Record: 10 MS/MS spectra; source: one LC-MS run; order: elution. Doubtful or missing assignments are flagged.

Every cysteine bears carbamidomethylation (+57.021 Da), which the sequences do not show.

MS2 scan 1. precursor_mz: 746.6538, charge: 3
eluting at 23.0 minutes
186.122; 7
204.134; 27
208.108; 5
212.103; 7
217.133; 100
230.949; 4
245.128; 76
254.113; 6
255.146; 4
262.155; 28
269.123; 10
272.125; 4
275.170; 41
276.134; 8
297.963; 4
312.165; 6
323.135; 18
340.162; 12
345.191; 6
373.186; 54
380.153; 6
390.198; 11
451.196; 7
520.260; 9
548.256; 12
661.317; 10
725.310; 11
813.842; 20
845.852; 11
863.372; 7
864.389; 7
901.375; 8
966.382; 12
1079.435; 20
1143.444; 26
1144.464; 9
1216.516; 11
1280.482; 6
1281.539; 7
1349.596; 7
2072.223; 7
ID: SSPFQPNGAAHTDSDSTM(ox)DAGK as its M+1 isotope, probability 90%
Modified residues: oxidation on M18 | Calculated mass: 2235.9339 Da | Bond coverage: 9 of 21 | Protein match: Uncharacterized protein (LMXM_19_0520, E9AS04) | Protein positions: 13-34 | Organism: Leishmania mexicana | Precursor neutral mass: 2236.940 Da (M+1 peak)
Peak labels:
186.122; 7 [y2-H2O+]
204.134; 27 [y2+]
208.108; 5 [unassigned]
212.103; 7 [unassigned]
217.133; 100 [unassigned]
230.949; 4 [unassigned]
245.128; 76 [unassigned]
254.113; 6 [b3-H2O+]
255.146; 4 [unassigned]
262.155; 28 [unassigned]
269.123; 10 [y5++]
272.125; 4 [b3+]
275.170; 41 [y3+]
276.134; 8 [unassigned]
297.963; 4 [unassigned]
312.165; 6 [unassigned]
323.135; 18 [unassigned]
340.162; 12 [internal QPN]
345.191; 6 [unassigned]
373.186; 54 [internal PFQ]
380.153; 6 [unassigned]
390.198; 11 [y4+]
451.196; 7 [unassigned]
520.260; 9 [unassigned]
548.256; 12 [internal PNGAAH]
661.317; 10 [y7-CH4SO+]
725.310; 11 [y7+]
813.842; 20 [unassigned]
845.852; 11 [y17++]
863.372; 7 [y9-CH4SO+]
864.389; 7 [unassigned]
901.375; 8 [y18-NH3++]
966.382; 12 [unassigned]
1079.435; 20 [unassigned]
1143.444; 26 [y11+]
1144.464; 9 [unassigned]
1216.516; 11 [unassigned]
1280.482; 6 [y12+]
1281.539; 7 [unassigned]
1349.596; 7 [unassigned]
2072.223; 7 [unassigned]

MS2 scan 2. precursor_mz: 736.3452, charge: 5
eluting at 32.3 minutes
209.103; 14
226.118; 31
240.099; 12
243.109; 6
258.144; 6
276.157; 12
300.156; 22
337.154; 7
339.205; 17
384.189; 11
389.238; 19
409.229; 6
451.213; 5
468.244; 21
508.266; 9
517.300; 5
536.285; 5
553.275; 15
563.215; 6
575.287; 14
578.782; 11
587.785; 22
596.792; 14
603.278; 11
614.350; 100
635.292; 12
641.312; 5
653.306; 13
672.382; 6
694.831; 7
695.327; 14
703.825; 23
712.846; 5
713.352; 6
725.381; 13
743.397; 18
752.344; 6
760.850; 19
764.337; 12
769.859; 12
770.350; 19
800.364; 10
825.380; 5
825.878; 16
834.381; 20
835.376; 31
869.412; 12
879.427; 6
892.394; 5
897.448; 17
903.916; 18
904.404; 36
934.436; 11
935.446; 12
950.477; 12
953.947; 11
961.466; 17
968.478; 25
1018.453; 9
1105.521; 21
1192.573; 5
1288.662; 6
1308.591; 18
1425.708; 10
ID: EQGPSRLEAHSMTNESPSNQAHEQSSLEPQLEK as its M+2 isotope, probability 80%; alternatively EQGPSRLEAHSMTNESPSNQAHEQ(deam)SSLEPQLEK as its M+1 isotope, probability 5%; alternatively something unlisted, probability 15%
The 1 Da shift has two readings: isotope or deamidation.
Protein match: Uncharacterized protein (LMXM_04_0050, E9AJY9) | Protein positions: 2-34 | Organism: Leishmania mexicana | Precursor neutral mass: 3676.690 Da (M+2 peak)
Peak labels under the best match:
209.103; 14 [internal AH]
226.118; 31 [internal PQ]
240.099; 12 [b2-H2O+]
243.109; 6 [internal NQ]
258.144; 6 [y2-H2O+]
276.157; 12 [y2+]
300.156; 22 [unassigned]
337.154; 7 [unassigned]
339.205; 17 [internal PQL]
384.189; 11 [unassigned]
389.238; 19 [y3+]
409.229; 6 [unassigned]
451.213; 5 [unassigned]
468.244; 21 [internal LEPQ]
508.266; 9 [unassigned]
517.300; 5 [y4+]
536.285; 5 [unassigned]
553.275; 15 [b10++]
563.215; 6 [unassigned]
575.287; 14 [unassigned]
578.782; 11 [unassigned]
587.785; 22 [b11-H2O++]
596.792; 14 [b11++]
603.278; 11 [unassigned]
614.350; 100 [y5+]
635.292; 12 [internal PSNQAH]
641.312; 5 [y17+++]
653.306; 13 [b12-H2O++]
672.382; 6 [unassigned]
694.831; 7 [unassigned]
695.327; 14 [unassigned]
703.825; 23 [b13-H2O++]
712.846; 5 [b13++]
713.352; 6 [y19+++]
725.381; 13 [y6-H2O+]
743.397; 18 [y6+]
752.344; 6 [unassigned]
760.850; 19 [b14-H2O++]
764.337; 12 [unassigned]
769.859; 12 [b14++]
770.350; 19 [unassigned]
800.364; 10 [unassigned]
825.380; 5 [b15-H2O++]
825.878; 16 [b15-NH3++]
834.381; 20 [b15++]
835.376; 31 [unassigned]
869.412; 12 [y15++]
879.427; 6 [b8-H2O+]
892.394; 5 [unassigned]
897.448; 17 [b8+]
903.916; 18 [unassigned]
904.404; 36 [unassigned]
934.436; 11 [unassigned]
935.446; 12 [unassigned]
950.477; 12 [b9-H2O+]
953.947; 11 [unassigned]
961.466; 17 [y17++]
968.478; 25 [b9+]
1018.453; 9 [b19-NH3++]
1105.521; 21 [b10+]
1192.573; 5 [b11+]
1288.662; 6 [unassigned]
1308.591; 18 [unassigned]
1425.708; 10 [unassigned]

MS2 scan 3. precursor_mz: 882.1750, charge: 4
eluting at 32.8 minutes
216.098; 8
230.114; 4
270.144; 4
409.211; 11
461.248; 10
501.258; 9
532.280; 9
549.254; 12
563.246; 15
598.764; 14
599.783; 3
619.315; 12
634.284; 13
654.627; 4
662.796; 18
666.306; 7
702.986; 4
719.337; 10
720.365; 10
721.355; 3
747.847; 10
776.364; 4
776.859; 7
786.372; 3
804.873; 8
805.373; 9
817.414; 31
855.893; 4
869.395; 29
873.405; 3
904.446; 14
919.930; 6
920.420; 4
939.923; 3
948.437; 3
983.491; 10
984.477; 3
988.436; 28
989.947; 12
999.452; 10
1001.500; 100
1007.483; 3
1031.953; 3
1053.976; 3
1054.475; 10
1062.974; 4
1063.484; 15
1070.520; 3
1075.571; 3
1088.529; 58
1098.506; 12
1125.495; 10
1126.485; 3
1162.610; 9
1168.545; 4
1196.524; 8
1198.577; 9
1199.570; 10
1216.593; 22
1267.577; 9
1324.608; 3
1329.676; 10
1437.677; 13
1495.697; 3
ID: DASQRVESDHAAGLGGGETGTQALQSPSPTSAGGTAR as its M+1 isotope, probability 99%
Modified residues: none | Calculated mass: 3523.6524 Da | Bond coverage: 26 of 36 | Protein match: Uncharacterized protein (LMXM_14_1220, E9APW9) | Protein positions: 225-261 | Organism: Leishmania mexicana | Precursor neutral mass: 3524.671 Da (M+1 peak)
Peak labels:
216.098; 8 [internal SQ]
230.114; 4 [internal TQ]
270.144; 4 [unassigned]
409.211; 11 [y9++]
461.248; 10 [y5+]
501.258; 9 [y11++]
532.280; 9 [y6+]
549.254; 12 [unassigned]
563.246; 15 [b10++]
598.764; 14 [b11++]
599.783; 3 [y13-H2O++]
619.315; 12 [y7+]
634.284; 13 [b12++]
654.627; 4 [unassigned]
662.796; 18 [b13++]
666.306; 7 [b21+++]
702.986; 4 [unassigned]
719.337; 10 [b14++]
720.365; 10 [y8+]
721.355; 3 [unassigned]
747.847; 10 [b15++]
776.364; 4 [b16++]
776.859; 7 [b16++ M+1]
786.372; 3 [b7+]
804.873; 8 [b17++]
805.373; 9 [b17++ M+1]
817.414; 31 [y9+]
855.893; 4 [unassigned]
869.395; 29 [b18++]
873.405; 3 [b8+]
904.446; 14 [y10+]
919.930; 6 [b19++]
920.420; 4 [unassigned]
939.923; 3 [b20-NH3++]
948.437; 3 [b20++]
983.491; 10 [y11-H2O+]
984.477; 3 [y11-NH3+]
988.436; 28 [b9+]
989.947; 12 [b21-H2O++]
999.452; 10 [unassigned]
1001.500; 100 [y11+]
1007.483; 3 [y22-NH3++]
1031.953; 3 [unassigned]
1053.976; 3 [b22-H2O++]
1054.475; 10 [b22-NH3++]
1062.974; 4 [b22++]
1063.484; 15 [b22++ M+1]
1070.520; 3 [y12-H2O+]
1075.571; 3 [unassigned]
1088.529; 58 [y12+]
1098.506; 12 [b23++]
1125.495; 10 [b10+]
1126.485; 3 [unassigned]
1162.610; 9 [unassigned]
1168.545; 4 [unassigned]
1196.524; 8 [b11+]
1198.577; 9 [y13-H2O+]
1199.570; 10 [y13-NH3+]
1216.593; 22 [y13+]
1267.577; 9 [b12+]
1324.608; 3 [b13+]
1329.676; 10 [y14+]
1437.677; 13 [b14+]
1495.697; 3 [unassigned]

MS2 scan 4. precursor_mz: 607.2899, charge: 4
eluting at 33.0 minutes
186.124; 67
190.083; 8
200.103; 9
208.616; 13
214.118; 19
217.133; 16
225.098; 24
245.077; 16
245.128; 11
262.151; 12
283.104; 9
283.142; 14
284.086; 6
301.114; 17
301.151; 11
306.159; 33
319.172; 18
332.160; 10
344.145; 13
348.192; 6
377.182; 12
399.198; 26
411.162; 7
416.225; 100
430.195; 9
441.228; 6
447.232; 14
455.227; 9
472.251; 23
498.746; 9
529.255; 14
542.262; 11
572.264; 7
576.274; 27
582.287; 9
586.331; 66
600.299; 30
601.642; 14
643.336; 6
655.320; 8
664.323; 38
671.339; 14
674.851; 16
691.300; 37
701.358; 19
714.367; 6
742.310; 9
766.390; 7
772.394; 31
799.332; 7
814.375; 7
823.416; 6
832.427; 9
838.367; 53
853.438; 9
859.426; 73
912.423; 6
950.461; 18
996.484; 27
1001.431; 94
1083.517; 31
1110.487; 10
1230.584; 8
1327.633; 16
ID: GKDEVAAQN(deam)GQPFSHSADGLPGSR, probability 85%; alternatively something unlisted, probability 15%
Modified residues: deamidation on N9 | Calculated mass: 2425.1258 Da | Bond coverage: 17 of 23 | Protein match: Uncharacterized protein (LMXM_19_0520, E9AS04) | Protein positions: 45-68 | Organism: Leishmania mexicana | Precursor neutral mass: 2425.130 Da
Peak labels:
186.124; 67 [b2+]
190.083; 8 [unassigned]
200.103; 9 [y4-NH3++]
208.616; 13 [y4++]
214.118; 19 [unassigned]
217.133; 16 [internal PF-CO]
225.098; 24 [internal SH]
245.077; 16 [internal DE]
245.128; 11 [internal PF]
262.151; 12 [y2+]
283.104; 9 [unassigned]
283.142; 14 [b3-H2O+]
284.086; 6 [unassigned]
301.114; 17 [internal QN(deam)G]
301.151; 11 [b3+]
306.159; 33 [unassigned]
319.172; 18 [y3+]
332.160; 10 [internal PFS]
344.145; 13 [internal DEV]
348.192; 6 [unassigned]
377.182; 12 [unassigned]
399.198; 26 [y4-NH3+]
411.162; 7 [internal HSAD]
416.225; 100 [y4+]
430.195; 9 [b4+]
441.228; 6 [unassigned]
447.232; 14 [unassigned]
455.227; 9 [unassigned]
472.251; 23 [unassigned]
498.746; 9 [y10++]
529.255; 14 [unassigned]
542.262; 11 [y11++]
572.264; 7 [unassigned]
576.274; 27 [unassigned]
582.287; 9 [b6-H2O+]
586.331; 66 [y6+]
600.299; 30 [b6+]
601.642; 14 [unassigned]
643.336; 6 [unassigned]
655.320; 8 [y13-H2O++]
664.323; 38 [y13++]
671.339; 14 [b7+]
674.851; 16 [unassigned]
691.300; 37 [unassigned]
701.358; 19 [y7+]
714.367; 6 [unassigned]
742.310; 9 [unassigned]
766.390; 7 [unassigned]
772.394; 31 [y8+]
799.332; 7 [unassigned]
814.375; 7 [y16++]
823.416; 6 [unassigned]
832.427; 9 [unassigned]
838.367; 53 [unassigned]
853.438; 9 [unassigned]
859.426; 73 [y9+]
912.423; 6 [unassigned]
950.461; 18 [unassigned]
996.484; 27 [y10+]
1001.431; 94 [unassigned]
1083.517; 31 [y11+]
1110.487; 10 [unassigned]
1230.584; 8 [y12+]
1327.633; 16 [y13+]

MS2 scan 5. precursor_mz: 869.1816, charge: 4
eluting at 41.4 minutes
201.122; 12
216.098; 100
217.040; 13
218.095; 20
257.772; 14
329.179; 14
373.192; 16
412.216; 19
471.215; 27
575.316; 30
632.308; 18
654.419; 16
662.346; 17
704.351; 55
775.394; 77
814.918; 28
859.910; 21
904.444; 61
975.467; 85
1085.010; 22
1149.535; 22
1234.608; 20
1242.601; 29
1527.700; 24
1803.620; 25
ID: TNITIKPLNAEYRHEACAAANGTAEAETEAVR as its M+2 isotope, probability 50%; alternatively TNITIKPLNAEYRHEACAAAN(deam)GTAEAETEAVR as its M+1 isotope, probability 10%; alternatively something unlisted, probability 40%
The 1 Da shift has two readings: isotope or deamidation.
Precursor neutral mass: 3472.697 Da (M+2 peak)
Peak labels under the best match:
201.122; 12 [unassigned]
216.098; 100 [b2+]
217.040; 13 [unassigned]
218.095; 20 [unassigned]
257.772; 14 [unassigned]
329.179; 14 [b3+]
373.192; 16 [unassigned]
412.216; 19 [b4-H2O+]
471.215; 27 [unassigned]
575.316; 30 [y5+]
632.308; 18 [unassigned]
654.419; 16 [unassigned]
662.346; 17 [unassigned]
704.351; 55 [y6+]
775.394; 77 [y7+]
814.918; 28 [unassigned]
859.910; 21 [unassigned]
904.444; 61 [y8+]
975.467; 85 [y9+]
1085.010; 22 [unassigned]
1149.535; 22 [unassigned]
1234.608; 20 [unassigned]
1242.601; 29 [unassigned]
1527.700; 24 [unassigned]
1803.620; 25 [unassigned]

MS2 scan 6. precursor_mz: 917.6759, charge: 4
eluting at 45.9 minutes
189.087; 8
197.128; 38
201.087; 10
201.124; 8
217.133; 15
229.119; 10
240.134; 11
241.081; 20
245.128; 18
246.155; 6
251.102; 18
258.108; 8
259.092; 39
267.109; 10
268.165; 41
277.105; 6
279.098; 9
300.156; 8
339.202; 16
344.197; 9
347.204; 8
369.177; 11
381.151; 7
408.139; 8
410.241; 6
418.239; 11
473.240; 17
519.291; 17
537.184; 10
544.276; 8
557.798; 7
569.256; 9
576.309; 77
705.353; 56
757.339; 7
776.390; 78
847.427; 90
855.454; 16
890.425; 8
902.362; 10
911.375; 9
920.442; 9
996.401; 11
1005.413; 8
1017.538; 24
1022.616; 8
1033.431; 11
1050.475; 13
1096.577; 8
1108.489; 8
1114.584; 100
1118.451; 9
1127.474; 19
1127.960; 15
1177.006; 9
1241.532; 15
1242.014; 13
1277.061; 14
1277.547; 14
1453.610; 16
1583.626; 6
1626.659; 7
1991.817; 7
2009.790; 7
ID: TSPAAEEAVHDGCEEHSTTPFVEAPVAAAEGTATAR as its M+1 isotope, probability 99%
Modified residues: only the fixed ones | Calculated mass: 3665.6540 Da | Bond coverage: 18 of 35 | Protein match: Uncharacterized protein (LMXM_22_0300, E9AVL4) | Protein positions: 11-46 | Organism: Leishmania mexicana | Precursor neutral mass: 3666.674 Da (M+1 peak)
Peak labels:
189.087; 8 [b2+]
197.128; 38 [internal PV]
201.087; 10 [internal AE]
201.124; 8 [internal VE-CO]
217.133; 15 [internal PF-CO]
229.119; 10 [internal VE]
240.134; 11 [internal PAA]
241.081; 20 [internal EE-H2O]
245.128; 18 [internal PF]
246.155; 6 [y2+]
251.102; 18 [unassigned]
258.108; 8 [internal AEG]
259.092; 39 [internal EE]
267.109; 10 [internal EH]
268.165; 41 [internal APV]
277.105; 6 [unassigned]
279.098; 9 [unassigned]
300.156; 8 [internal EAV]
339.202; 16 [internal APVA]
344.197; 9 [internal PFV]
347.204; 8 [y3+]
369.177; 11 [internal PAAE]
381.151; 7 [unassigned]
408.139; 8 [unassigned]
410.241; 6 [internal PVAAA]
418.239; 11 [y4+]
473.240; 17 [internal PFVE]
519.291; 17 [y5+]
537.184; 10 [unassigned]
544.276; 8 [internal PFVEA]
557.798; 7 [y12++]
569.256; 9 [internal PAAEEA]
576.309; 77 [y6+]
705.353; 56 [y7+]
757.339; 7 [b8+]
776.390; 78 [y8+]
847.427; 90 [y9+]
855.454; 16 [unassigned]
890.425; 8 [unassigned]
902.362; 10 [unassigned]
911.375; 9 [unassigned]
920.442; 9 [unassigned]
996.401; 11 [b19-H2O++]
1005.413; 8 [b19++]
1017.538; 24 [y11+]
1022.616; 8 [unassigned]
1033.431; 11 [unassigned]
1050.475; 13 [unassigned]
1096.577; 8 [y12-H2O+]
1108.489; 8 [b11+]
1114.584; 100 [y12+]
1118.451; 9 [b21-H2O++]
1127.474; 19 [b21++]
1127.960; 15 [unassigned]
1177.006; 9 [b22++]
1241.532; 15 [b23++]
1242.014; 13 [unassigned]
1277.061; 14 [b24++]
1277.547; 14 [unassigned]
1453.610; 16 [unassigned]
1583.626; 6 [b15+]
1626.659; 7 [unassigned]
1991.817; 7 [b19-H2O+]
2009.790; 7 [b19+]

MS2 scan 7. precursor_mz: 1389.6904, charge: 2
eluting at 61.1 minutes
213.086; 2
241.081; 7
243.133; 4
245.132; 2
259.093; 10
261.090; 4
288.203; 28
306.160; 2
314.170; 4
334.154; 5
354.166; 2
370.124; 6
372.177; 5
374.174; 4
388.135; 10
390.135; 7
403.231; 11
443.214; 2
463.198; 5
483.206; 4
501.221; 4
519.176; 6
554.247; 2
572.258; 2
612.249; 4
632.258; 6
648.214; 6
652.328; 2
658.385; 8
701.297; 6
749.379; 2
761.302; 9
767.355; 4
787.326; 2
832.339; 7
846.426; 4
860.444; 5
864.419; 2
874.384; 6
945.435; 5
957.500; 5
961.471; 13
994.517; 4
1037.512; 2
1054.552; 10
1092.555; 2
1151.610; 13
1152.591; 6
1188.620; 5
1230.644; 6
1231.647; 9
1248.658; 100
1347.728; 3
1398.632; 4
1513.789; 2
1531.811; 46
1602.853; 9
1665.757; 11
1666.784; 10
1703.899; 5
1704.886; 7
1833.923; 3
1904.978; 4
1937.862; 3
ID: IMEEEELAETAPSVPPPPQTIDDLR as its M+1 isotope, probability 99%
Modified residues: none | Calculated mass: 2776.3477 Da | Bond coverage: 16 of 24 | Protein match: C2 domain-containing protein (LMXM_14_1440, E9APZ2) | Protein positions: 67-91 | Organism: Leishmania mexicana | Precursor neutral mass: 2777.366 Da (M+1 peak)
Peak labels:
213.086; 2 [unassigned]
241.081; 7 [internal EE-H2O]
243.133; 4 [internal EL]
245.132; 2 [b2+]
259.093; 10 [internal EE]
261.090; 4 [internal ME]
288.203; 28 [y2+]
306.160; 2 [unassigned]
314.170; 4 [internal ELA]
334.154; 5 [unassigned]
354.166; 2 [internal EEL-H2O]
370.124; 6 [internal EEE-H2O]
372.177; 5 [internal EEL]
374.174; 4 [b3+]
388.135; 10 [internal EEE]
390.135; 7 [internal MEE]
403.231; 11 [y3+]
443.214; 2 [internal EELA]
463.198; 5 [unassigned]
483.206; 4 [unassigned]
501.221; 4 [internal EEEL]
519.176; 6 [internal MEEE]
554.247; 2 [unassigned]
572.258; 2 [unassigned]
612.249; 4 [unassigned]
632.258; 6 [b5+]
648.214; 6 [unassigned]
652.328; 2 [internal PPQTID]
658.385; 8 [unassigned]
701.297; 6 [unassigned]
749.379; 2 [unassigned]
761.302; 9 [b6+]
767.355; 4 [unassigned]
787.326; 2 [unassigned]
832.339; 7 [unassigned]
846.426; 4 [unassigned]
860.444; 5 [y7+]
864.419; 2 [unassigned]
874.384; 6 [b7+]
945.435; 5 [unassigned]
957.500; 5 [y8+]
961.471; 13 [unassigned]
994.517; 4 [unassigned]
1037.512; 2 [unassigned]
1054.552; 10 [y9+]
1092.555; 2 [unassigned]
1151.610; 13 [y10+]
1152.591; 6 [unassigned]
1188.620; 5 [unassigned]
1230.644; 6 [y11-H2O+]
1231.647; 9 [y11-H2O+ M+1]
1248.658; 100 [y11+]
1347.728; 3 [y12+]
1398.632; 4 [unassigned]
1513.789; 2 [y14-H2O+]
1531.811; 46 [y14+]
1602.853; 9 [y15+]
1665.757; 11 [unassigned]
1666.784; 10 [unassigned]
1703.899; 5 [y16+]
1704.886; 7 [unassigned]
1833.923; 3 [unassigned]
1904.978; 4 [unassigned]
1937.862; 3 [unassigned]

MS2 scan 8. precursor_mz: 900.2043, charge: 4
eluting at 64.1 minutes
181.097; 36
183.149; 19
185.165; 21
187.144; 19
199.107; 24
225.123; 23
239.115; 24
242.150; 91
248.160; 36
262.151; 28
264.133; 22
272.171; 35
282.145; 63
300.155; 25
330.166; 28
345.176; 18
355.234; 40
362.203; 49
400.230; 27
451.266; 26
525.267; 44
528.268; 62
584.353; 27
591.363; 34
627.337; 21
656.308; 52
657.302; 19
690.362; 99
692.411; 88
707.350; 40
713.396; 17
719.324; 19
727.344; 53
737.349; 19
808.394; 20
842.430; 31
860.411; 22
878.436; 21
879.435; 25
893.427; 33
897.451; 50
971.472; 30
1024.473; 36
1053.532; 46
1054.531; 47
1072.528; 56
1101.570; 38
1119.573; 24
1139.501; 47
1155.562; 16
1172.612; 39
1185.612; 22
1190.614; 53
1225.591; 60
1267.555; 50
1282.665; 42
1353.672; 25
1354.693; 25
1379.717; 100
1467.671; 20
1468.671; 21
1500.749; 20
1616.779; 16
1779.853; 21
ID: LQLVHTPADGSAPTTLDVYDFKGDGVGLAMYNTK as its M+3 isotope, probability 99%
Modified residues: none | Calculated mass: 3593.7712 Da | Bond coverage: 17 of 33 | Protein match: Isocitrate dehydrogenase [NADP] (LMXM_10_0290, E9AN39) | Protein positions: 177-210 | Organism: Leishmania mexicana | Precursor neutral mass: 3596.788 Da (M+3 peak)
Peak labels:
181.097; 36 [internal TP-H2O]
183.149; 19 [unassigned]
185.165; 21 [unassigned]
187.144; 19 [unassigned]
199.107; 24 [internal TP]
225.123; 23 [b2-NH3+]
239.115; 24 [internal HT]
242.150; 91 [b2+]
248.160; 36 [y2+]
262.151; 28 [unassigned]
264.133; 22 [unassigned]
272.171; 35 [unassigned]
282.145; 63 [internal PTT-H2O]
300.155; 25 [internal PTT]
330.166; 28 [internal TLD]
345.176; 18 [y3-NH3+]
355.234; 40 [b3+]
362.203; 49 [y3+]
400.230; 27 [unassigned]
451.266; 26 [internal LVHT]
525.267; 44 [y4+]
528.268; 62 [internal PTTLD]
584.353; 27 [unassigned]
591.363; 34 [b5+]
627.337; 21 [internal PTTLDV]
656.308; 52 [y5+]
657.302; 19 [unassigned]
690.362; 99 [unassigned]
692.411; 88 [b6+]
707.350; 40 [unassigned]
713.396; 17 [unassigned]
719.324; 19 [unassigned]
727.344; 53 [y6+]
737.349; 19 [unassigned]
808.394; 20 [y15++]
842.430; 31 [unassigned]
860.411; 22 [unassigned]
878.436; 21 [unassigned]
879.435; 25 [y8-H2O+]
893.427; 33 [unassigned]
897.451; 50 [y8+]
971.472; 30 [unassigned]
1024.473; 36 [unassigned]
1053.532; 46 [y10+]
1054.531; 47 [y10+ M+1]
1072.528; 56 [unassigned]
1101.570; 38 [b11-H2O+]
1119.573; 24 [b11+]
1139.501; 47 [unassigned]
1155.562; 16 [unassigned]
1172.612; 39 [b12-H2O+]
1185.612; 22 [b22++]
1190.614; 53 [b12+]
1225.591; 60 [y12+]
1267.555; 50 [unassigned]
1282.665; 42 [unassigned]
1353.672; 25 [y13+]
1354.693; 25 [unassigned]
1379.717; 100 [unassigned]
1467.671; 20 [unassigned]
1468.671; 21 [unassigned]
1500.749; 20 [y14+]
1616.779; 16 [unassigned]
1779.853; 21 [unassigned]

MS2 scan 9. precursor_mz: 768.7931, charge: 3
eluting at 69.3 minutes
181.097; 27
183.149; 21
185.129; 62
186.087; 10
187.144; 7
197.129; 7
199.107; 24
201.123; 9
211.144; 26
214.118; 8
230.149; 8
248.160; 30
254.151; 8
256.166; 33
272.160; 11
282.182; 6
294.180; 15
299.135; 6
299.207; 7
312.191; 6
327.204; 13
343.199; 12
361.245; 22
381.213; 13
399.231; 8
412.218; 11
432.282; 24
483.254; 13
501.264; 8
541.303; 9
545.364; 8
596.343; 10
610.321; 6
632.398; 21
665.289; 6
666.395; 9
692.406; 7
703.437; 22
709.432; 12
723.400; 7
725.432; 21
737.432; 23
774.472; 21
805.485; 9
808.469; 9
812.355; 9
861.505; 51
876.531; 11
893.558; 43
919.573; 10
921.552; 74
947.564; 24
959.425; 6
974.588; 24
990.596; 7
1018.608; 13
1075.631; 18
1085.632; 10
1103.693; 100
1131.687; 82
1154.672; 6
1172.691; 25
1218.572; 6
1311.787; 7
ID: LAAALERPVPLPTLSAASLALTK as its M+1 isotope, probability 99%
Modified residues: none | Calculated mass: 2302.3624 Da | Bond coverage: 17 of 22 | Protein match: Helicase ATP-binding domain-containing protein (LMXM_03_0690, E9AJV2) | Protein positions: 273-295 | Organism: Leishmania mexicana | Precursor neutral mass: 2303.357 Da (M+1 peak)
Peak labels:
181.097; 27 [internal PT-H2O]
183.149; 21 [internal PL-CO]
185.129; 62 [b2+]
186.087; 10 [unassigned]
187.144; 7 [unassigned]
197.129; 7 [internal PV]
199.107; 24 [internal PT]
201.123; 9 [internal LS]
211.144; 26 [internal PL]
214.118; 8 [internal AAA]
230.149; 8 [y2-H2O+]
248.160; 30 [y2+]
254.151; 8 [internal LSA-H2O]
256.166; 33 [b3+]
272.160; 11 [internal LSA]
282.182; 6 [unassigned]
294.180; 15 [internal PVP]
299.135; 6 [unassigned]
299.207; 7 [a4+]
312.191; 6 [internal LPT]
327.204; 13 [b4+]
343.199; 12 [internal LSAA]
361.245; 22 [y3+]
381.213; 13 [unassigned]
399.231; 8 [unassigned]
412.218; 11 [unassigned]
432.282; 24 [y4+]
483.254; 13 [unassigned]
501.264; 8 [unassigned]
541.303; 9 [unassigned]
545.364; 8 [y5+]
596.343; 10 [unassigned]
610.321; 6 [unassigned]
632.398; 21 [y6+]
665.289; 6 [unassigned]
666.395; 9 [unassigned]
692.406; 7 [unassigned]
703.437; 22 [y7+]
709.432; 12 [unassigned]
723.400; 7 [unassigned]
725.432; 21 [b7+]
737.432; 23 [unassigned]
774.472; 21 [y8+]
805.485; 9 [unassigned]
808.469; 9 [unassigned]
812.355; 9 [unassigned]
861.505; 51 [y9+]
876.531; 11 [unassigned]
893.558; 43 [a9+]
919.573; 10 [unassigned]
921.552; 74 [b9+]
947.564; 24 [unassigned]
959.425; 6 [unassigned]
974.588; 24 [y10+]
990.596; 7 [unassigned]
1018.608; 13 [b10+]
1075.631; 18 [y11+]
1085.632; 10 [unassigned]
1103.693; 100 [a11+]
1131.687; 82 [b11+]
1154.672; 6 [y12-H2O+]
1172.691; 25 [y12+]
1218.572; 6 [unassigned]
1311.787; 7 [b13-H2O+]

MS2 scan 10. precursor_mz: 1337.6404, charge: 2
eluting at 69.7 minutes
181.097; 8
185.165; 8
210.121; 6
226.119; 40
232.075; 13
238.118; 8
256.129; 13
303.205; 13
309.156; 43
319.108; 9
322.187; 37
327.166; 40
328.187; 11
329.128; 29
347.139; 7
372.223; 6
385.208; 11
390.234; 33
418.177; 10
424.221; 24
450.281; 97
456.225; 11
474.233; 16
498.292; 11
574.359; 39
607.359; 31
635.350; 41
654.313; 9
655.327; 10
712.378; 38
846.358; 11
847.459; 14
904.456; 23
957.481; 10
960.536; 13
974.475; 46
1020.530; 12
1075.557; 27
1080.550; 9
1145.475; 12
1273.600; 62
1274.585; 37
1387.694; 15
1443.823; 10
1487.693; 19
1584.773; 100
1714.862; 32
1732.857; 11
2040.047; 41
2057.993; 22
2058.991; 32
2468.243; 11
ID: VSCAPTPQTFPTLPSDFDFDFRK as its M+1 isotope, probability 90%
Modified residues: only the fixed ones | Calculated mass: 2672.2581 Da | Bond coverage: 8 of 22 | Protein match: Sperm-tail PG-rich repeat (LMXM_34_0430, E9B5S9) | Protein positions: 459-481 | Organism: Leishmania mexicana | Precursor neutral mass: 2673.266 Da (M+1 peak)
Peak labels:
181.097; 8 [unassigned]
185.165; 8 [unassigned]
210.121; 6 [unassigned]
226.119; 40 [unassigned]
232.075; 13 [unassigned]
238.118; 8 [unassigned]
256.129; 13 [unassigned]
303.205; 13 [unassigned]
309.156; 43 [internal TPQ-H2O]
319.108; 9 [internal SCA]
322.187; 37 [unassigned]
327.166; 40 [internal TPQ]
328.187; 11 [unassigned]
329.128; 29 [b3-H2O+]
347.139; 7 [b3+]
372.223; 6 [unassigned]
385.208; 11 [unassigned]
390.234; 33 [unassigned]
418.177; 10 [b4+]
424.221; 24 [internal PTPQ]
450.281; 97 [y3+]
456.225; 11 [unassigned]
474.233; 16 [internal PQTF]
498.292; 11 [unassigned]
574.359; 39 [unassigned]
607.359; 31 [unassigned]
635.350; 41 [unassigned]
654.313; 9 [unassigned]
655.327; 10 [unassigned]
712.378; 38 [y5+]
846.358; 11 [unassigned]
847.459; 14 [unassigned]
904.456; 23 [unassigned]
957.481; 10 [unassigned]
960.536; 13 [unassigned]
974.475; 46 [y7+]
1020.530; 12 [unassigned]
1075.557; 27 [unassigned]
1080.550; 9 [unassigned]
1145.475; 12 [unassigned]
1273.600; 62 [y10+]
1274.585; 37 [unassigned]
1387.694; 15 [unassigned]
1443.823; 10 [unassigned]
1487.693; 19 [unassigned]
1584.773; 100 [b15+]
1714.862; 32 [unassigned]
1732.857; 11 [unassigned]
2040.047; 41 [unassigned]
2057.993; 22 [y17+]
2058.991; 32 [y17+ M+1]
2468.243; 11 [unassigned]

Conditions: The sample derives from Leishmania mexicana MHOM/GT/2001/U1103. Recorded for this sample: strain: MHOM/GT/2001/U1103 Cas9 T7; material: flagellar skeletons (axonemes) of promastigotes; genotype: parental (Cas9 T7); extract: detergent- and salt-insoluble flagellar skeleton fraction. Proteolytic enzyme: trypsin. Peptides were fragmented with HCD and the spectra were recorded on Q Exactive.